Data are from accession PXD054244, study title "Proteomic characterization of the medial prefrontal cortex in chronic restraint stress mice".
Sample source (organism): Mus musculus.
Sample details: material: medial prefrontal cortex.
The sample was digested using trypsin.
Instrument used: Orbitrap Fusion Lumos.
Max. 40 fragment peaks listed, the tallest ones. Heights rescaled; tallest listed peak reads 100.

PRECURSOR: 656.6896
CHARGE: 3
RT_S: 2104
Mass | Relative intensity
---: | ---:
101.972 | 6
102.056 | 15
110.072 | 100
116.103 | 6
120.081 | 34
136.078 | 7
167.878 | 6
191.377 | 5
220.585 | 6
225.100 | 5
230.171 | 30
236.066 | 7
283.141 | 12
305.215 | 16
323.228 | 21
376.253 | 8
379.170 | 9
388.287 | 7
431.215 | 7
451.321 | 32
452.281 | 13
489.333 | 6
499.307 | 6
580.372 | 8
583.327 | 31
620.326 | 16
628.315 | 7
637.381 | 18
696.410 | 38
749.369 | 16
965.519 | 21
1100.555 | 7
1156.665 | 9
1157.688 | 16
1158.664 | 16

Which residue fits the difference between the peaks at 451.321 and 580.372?
The residue matching the gap of 129.051 is glutamate (E), residue mass 129.043.

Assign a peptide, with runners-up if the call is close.
(+304.21)-FMLPGDHTQGEK(+304.21)
How sure: 0.99

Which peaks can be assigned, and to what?
110.072 immonium H | 696.410 b3 | 120.081 immonium F | 451.321 y1 | 583.327 b2 | 965.519 b6 | 637.381 y3 | 305.215 cleaved tag | 102.056 immonium E | 452.281 b1 | 580.372 y2 | 1100.555 y7-H2O | 628.315 y9-NH3²⁺

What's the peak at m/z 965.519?
The peak at m/z 965.519 is b6: the first 6 residues (FMLPGD), charge 1+.

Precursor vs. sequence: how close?
The calculated m/z equals 656.6883; accordingly, the error equals +1.9 ppm.

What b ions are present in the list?
b1, b2, b3 and b6.